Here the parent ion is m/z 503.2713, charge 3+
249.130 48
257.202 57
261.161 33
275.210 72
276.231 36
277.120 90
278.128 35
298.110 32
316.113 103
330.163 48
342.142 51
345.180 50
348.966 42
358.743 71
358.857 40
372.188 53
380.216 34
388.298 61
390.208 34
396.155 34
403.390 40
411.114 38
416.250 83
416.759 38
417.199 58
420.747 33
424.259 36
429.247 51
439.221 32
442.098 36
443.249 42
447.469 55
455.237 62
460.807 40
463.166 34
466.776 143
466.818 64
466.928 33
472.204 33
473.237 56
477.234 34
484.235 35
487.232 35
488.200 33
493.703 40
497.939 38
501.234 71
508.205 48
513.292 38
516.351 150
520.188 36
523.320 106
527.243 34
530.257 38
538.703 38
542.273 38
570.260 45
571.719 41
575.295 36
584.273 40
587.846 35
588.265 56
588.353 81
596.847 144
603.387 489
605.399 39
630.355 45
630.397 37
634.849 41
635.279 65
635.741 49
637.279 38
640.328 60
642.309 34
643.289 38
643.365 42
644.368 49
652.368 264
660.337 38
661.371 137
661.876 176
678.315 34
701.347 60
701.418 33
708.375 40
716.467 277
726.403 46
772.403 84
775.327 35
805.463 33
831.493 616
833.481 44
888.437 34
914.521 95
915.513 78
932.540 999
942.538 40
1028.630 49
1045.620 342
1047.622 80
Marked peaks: 275.210 y2 +KK; 388.298 y3 +L; 516.351 y4 +Q; 603.387 y5 +S; 716.467 y6 +L; 358.743 y6++; 831.493 y7 +D; 416.250 y7++; 932.540 y8 +T; 466.776 y8++; 1045.620 y9 +L; 523.320 y9++; 596.847 y10++ +F; 661.371 y11++ +E; 316.113 b3 +GEE; 914.521 y8-H2O; 915.513 y8-NH3; 587.846 y10-H2O++; 652.368 y11-H2O++; 261.161 int(FL); 277.120 int(EF); 417.199 int(TDLS); 443.249 int(LTDL); 477.234 int(FLTD); 661.876 y11++ isotope
Best candidate: GEEFLTDLSQLKK
Match confidence: confident, 99%
Modifications: none | Elemental formula: C67H110N16O23 | Monoisotopic mass: 1506.7930 Da | Precursor mass error: -0.6 ppm | Protein's organism: Homo sapiens | Residues the ladder does not order: G1-E2

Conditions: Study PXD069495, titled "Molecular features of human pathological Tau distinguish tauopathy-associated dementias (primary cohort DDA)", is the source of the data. This one is from Homo sapiens. Sample conditions: material: cerebral cortex; clinical group: Alzheimer disease; extract: sarkosyl-insoluble fraction. The peptides result from digestion with trypsin. The measurements were made on timsTOF Pro.